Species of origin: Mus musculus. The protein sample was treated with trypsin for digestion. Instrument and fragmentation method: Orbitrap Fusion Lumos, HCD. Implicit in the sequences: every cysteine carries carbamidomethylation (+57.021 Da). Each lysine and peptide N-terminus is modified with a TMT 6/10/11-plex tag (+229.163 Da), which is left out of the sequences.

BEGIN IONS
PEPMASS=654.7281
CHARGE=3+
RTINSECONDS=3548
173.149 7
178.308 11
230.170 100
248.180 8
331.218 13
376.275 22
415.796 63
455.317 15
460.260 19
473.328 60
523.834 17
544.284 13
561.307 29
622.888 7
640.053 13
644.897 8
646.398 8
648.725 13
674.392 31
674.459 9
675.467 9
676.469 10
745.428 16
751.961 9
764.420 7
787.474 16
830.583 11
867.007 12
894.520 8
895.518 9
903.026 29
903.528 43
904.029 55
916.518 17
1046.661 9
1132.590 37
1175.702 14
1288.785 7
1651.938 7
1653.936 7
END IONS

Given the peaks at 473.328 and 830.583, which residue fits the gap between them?
The peaks are 357.255 apart, matching lysine (K) with a TMT 6/10/11-plex tag with residue mass 357.258.

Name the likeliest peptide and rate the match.
  TETIIETDKPK: confident

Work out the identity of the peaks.
  230.17 whole tag
  331.22 b1
  376.28 y1
  415.80 y3 2+
  455.32 y2-H2O
  460.26 b2
  473.33 y2
  523.83 y5 2+
  561.31 b3
  644.90 y7 2+
  646.40 a4
  648.73 p-H2O 3+
  674.39 b4
  745.43 b9 2+
  751.96 y9 2+
  787.47 b5
  830.58 y3
  916.52 b6
  1046.66 y5
  1132.59 b8
  1175.70 y6
  1288.79 y7

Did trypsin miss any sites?
The peptide contains none.

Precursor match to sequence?
The calculated m/z is 654.7291, so the error is -1.5 ppm.